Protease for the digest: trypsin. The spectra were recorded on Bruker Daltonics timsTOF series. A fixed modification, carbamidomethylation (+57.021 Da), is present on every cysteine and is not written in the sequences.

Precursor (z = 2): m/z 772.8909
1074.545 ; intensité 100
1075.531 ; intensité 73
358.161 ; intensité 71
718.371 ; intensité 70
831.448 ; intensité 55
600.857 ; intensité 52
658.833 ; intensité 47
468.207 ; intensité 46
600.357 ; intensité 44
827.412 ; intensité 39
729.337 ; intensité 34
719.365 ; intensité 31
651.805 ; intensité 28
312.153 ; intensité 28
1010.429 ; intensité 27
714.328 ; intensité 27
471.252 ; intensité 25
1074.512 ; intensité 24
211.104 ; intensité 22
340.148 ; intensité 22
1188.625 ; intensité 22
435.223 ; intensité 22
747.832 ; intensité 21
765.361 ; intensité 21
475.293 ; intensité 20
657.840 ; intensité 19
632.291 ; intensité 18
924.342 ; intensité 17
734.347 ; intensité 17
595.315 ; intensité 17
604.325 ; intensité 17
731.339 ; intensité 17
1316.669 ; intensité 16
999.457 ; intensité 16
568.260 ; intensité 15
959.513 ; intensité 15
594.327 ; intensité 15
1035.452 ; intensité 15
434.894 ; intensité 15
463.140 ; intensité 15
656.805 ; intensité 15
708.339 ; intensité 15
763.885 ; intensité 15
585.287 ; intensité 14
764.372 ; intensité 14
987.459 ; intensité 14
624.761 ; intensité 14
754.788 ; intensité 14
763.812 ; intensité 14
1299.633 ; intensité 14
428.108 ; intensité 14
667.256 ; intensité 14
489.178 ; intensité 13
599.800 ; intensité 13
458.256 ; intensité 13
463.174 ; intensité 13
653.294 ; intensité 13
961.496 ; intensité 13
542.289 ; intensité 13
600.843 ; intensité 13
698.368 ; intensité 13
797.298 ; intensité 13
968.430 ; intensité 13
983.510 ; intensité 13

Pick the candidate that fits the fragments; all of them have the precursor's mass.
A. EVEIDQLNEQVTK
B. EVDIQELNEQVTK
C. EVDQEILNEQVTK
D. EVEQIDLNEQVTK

A

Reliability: 99%
Fragment ions:
475.293 → y4
604.325 → y5
718.371 → y6
831.448 → y7
959.513 → y8
1074.545 → y9
594.327 → y10 2+
1316.669 → y11
658.833 → y11 2+
358.161 → b3
471.252 → b4
714.328 → b6
827.412 → b7
458.256 → y4-NH3
1299.633 → y11-NH3
211.104 → b2-H2O
340.148 → b3-H2O
568.260 → b5-H2O
763.885 → prec-H2O 2+
764.372 → prec-NH3 2+